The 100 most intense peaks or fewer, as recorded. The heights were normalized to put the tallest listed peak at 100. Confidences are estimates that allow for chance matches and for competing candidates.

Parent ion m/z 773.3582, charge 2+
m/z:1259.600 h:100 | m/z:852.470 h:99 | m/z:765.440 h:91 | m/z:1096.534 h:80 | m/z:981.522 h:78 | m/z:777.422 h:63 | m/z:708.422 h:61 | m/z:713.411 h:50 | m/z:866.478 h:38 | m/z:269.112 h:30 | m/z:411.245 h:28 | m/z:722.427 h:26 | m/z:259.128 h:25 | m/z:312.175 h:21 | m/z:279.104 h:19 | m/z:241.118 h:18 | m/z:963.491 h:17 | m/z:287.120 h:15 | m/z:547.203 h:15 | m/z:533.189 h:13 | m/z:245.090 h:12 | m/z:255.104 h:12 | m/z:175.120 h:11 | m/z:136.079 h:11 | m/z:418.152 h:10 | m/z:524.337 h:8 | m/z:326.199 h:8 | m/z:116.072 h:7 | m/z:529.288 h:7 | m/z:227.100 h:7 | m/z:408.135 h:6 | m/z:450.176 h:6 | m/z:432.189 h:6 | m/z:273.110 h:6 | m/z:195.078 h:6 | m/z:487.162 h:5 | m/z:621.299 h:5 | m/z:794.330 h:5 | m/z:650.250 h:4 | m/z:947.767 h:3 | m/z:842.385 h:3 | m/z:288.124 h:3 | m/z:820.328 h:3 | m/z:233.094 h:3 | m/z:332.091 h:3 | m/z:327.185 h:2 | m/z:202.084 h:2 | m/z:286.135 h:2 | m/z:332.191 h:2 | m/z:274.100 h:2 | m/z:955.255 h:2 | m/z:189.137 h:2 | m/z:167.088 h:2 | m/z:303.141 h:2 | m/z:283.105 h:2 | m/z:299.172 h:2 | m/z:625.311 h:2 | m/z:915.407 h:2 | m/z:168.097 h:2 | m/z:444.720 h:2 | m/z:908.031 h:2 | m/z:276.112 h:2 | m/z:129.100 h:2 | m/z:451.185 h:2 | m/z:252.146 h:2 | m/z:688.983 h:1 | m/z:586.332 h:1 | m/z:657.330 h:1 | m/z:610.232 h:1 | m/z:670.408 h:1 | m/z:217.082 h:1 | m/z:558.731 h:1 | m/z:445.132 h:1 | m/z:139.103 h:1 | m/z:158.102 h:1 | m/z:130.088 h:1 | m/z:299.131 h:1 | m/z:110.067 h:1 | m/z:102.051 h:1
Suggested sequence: E[+14.0157]E[+14.0157]YDESGPSIVHR (prob. 0.90)
Chemical formula: C66H100N18O25 | Calculated monoisotopic mass: 1544.7107 Da | Precursor mass error: -5.7 ppm | Share of listed intensity explained: 66% | Bonds covered: 10 of 12 | Neutral mass: 1544.702 Da | Stretches of unproven order: P8-S9
Peak identities:
116.072	a1+
175.120	y1+
217.082	internal ES
259.128	a2+
269.112	b2-H2O+
274.100	internal ESG
287.120	b2+
288.124	b2+ 13C
312.175	y2+
408.135	internal YDE
411.245	y3+
432.189	b3-H2O+
450.176	b3+
451.185	b3+ 13C
524.337	y4+
547.203	b4-H2O+
621.299	y11-H2O++
708.422	y6+
765.440	y7+
820.328	b7-H2O+
852.470	y8+
963.491	y9-H2O+
981.522	y9+
1096.534	y10+
1259.600	y11+

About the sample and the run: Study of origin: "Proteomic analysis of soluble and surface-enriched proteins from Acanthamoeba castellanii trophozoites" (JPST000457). The study profiles proteins of Acanthamoeba castellanii trophozoites to find candidates for immunodiagnosis and host infection. Soluble and surface-enriched protein fractions were separated by SDS-PAGE, and excised gel bands were analysed by LC-MS/MS. The digesting enzyme was trypsin.